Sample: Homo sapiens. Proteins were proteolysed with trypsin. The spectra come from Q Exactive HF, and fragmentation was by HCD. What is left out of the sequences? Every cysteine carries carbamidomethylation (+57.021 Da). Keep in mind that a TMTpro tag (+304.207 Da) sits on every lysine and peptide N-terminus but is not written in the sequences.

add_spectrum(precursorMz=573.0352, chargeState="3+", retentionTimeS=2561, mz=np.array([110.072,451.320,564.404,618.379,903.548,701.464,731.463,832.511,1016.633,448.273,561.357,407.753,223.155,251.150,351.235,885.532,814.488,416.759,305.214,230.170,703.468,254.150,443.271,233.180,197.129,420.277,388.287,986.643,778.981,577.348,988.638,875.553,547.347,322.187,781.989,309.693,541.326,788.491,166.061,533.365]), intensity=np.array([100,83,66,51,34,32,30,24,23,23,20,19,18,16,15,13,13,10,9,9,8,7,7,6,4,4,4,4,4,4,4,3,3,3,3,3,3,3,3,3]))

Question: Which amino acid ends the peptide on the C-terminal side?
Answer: That is lysine (K).

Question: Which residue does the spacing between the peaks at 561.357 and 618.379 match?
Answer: The interval measures 57.022 and matches glycine (G), residue mass 57.021.

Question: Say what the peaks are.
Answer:
* 451.320 = y1 +K
* 564.404 = y2 +I
* 701.464 = y3 +H
* 351.235 = y3++
* 448.273 = b1 +E[Methyl]
* 561.357 = b2 +L
* 618.379 = b3 +G
* 731.463 = b4 +I
* 832.511 = b5 +T
* 903.548 = b6 +A
* 1016.633 = b7 +L
* 577.348 = b8++ +H
* 885.532 = b6-H2O
* 420.277 = a1
* 533.365 = a2
* 703.468 = a4
* 875.553 = a6
* 988.638 = a7
* 223.155 = int(LH-CO)
* 251.150 = int(LH)
* 322.187 = int(ALH)
* 110.072 = immonium H
* 305.214 = intact tag

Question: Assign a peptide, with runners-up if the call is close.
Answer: E[Methyl]LGITALHIK
Reliability: 90%
Lower-ranked matches: none in contention

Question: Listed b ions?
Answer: b1, b2, b3, b4, b5, b6, b7 and b8.

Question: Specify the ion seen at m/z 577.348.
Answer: That's b8++ at m/z 577.348, in other words the first 8 residues (ELGITALH), charge 2+.

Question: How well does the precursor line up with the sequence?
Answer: A theoretical m/z of 573.0338 puts the error at +2.5 ppm.